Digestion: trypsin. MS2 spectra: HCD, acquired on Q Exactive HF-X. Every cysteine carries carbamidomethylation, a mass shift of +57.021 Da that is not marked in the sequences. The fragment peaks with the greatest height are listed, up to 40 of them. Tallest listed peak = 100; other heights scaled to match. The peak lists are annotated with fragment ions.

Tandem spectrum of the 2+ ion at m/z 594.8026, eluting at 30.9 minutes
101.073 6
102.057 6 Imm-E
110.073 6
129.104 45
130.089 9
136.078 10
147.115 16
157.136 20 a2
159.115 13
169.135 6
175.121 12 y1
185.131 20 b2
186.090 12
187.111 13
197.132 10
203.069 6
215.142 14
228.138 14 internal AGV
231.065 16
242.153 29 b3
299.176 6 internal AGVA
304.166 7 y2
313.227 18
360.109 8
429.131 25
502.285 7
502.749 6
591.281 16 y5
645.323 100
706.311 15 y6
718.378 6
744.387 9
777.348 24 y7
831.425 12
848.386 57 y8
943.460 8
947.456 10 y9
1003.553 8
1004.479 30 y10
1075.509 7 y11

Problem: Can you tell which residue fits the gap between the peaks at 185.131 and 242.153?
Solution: The gap is 57.022, which matches glycine (G), residue mass 57.021.

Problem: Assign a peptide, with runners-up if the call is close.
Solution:
1) LAGVAAN(+0.98)SAEER	0.99